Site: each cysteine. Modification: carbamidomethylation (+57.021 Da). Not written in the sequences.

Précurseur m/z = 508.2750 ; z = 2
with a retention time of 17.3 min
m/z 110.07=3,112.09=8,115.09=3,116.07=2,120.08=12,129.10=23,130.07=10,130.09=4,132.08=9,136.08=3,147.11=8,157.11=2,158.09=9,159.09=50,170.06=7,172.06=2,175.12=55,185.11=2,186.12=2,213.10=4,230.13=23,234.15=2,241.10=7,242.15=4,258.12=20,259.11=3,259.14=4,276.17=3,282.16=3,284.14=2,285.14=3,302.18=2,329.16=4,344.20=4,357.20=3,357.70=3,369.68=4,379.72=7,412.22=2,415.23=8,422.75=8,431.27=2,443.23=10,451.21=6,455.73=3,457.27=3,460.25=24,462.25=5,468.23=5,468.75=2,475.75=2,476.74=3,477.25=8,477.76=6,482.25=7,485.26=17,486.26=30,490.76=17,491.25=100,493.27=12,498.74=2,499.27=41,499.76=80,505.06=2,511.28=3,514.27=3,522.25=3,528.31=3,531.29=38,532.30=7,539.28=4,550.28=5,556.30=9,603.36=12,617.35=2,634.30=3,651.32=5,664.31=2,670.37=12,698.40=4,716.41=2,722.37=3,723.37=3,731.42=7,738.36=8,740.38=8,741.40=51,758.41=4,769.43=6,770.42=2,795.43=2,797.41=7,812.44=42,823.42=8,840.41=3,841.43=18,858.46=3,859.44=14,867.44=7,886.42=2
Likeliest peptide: WAARAPSTR
Estimated confidence: 0.99
Mods: none | Calculated mass: 1014.5359 Da | Mass error: -0.5 ppm | Residues whose order the peaks leave open: P6-S7
Fragment matches: 112.09 imm(R-NH3) | 157.11 y1-H2O | 158.09 y1-NH3 | 159.09 imm(W) | 175.12 y1 | 230.13 a2 | 258.12 b2 | 259.14 y2-NH3 | 276.17 y2 | 329.16 b3 | 344.20 y6^2 | 379.72 y7^2 | 412.22 b8-H2O^2 | 415.23 y8^2 | 443.23 y4-NH3 | 460.25 y4 | 468.23 b4-NH3 | 485.26 b4 | 499.27 precursor-H2O^2 | 499.76 precursor-NH3^2 | 528.31 a5 | 531.29 y5 | 539.28 b5-NH3 | 556.30 b5 | 670.37 y6-NH3 | 722.37 b7-H2O | 740.38 b7 | 741.40 y7-NH3 | 812.44 y8-NH3 | 823.42 b8-H2O | 841.43 b8

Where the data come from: The sample: run type: standard. Precursors were fragmented using HCD. The peptides are synthetic standards.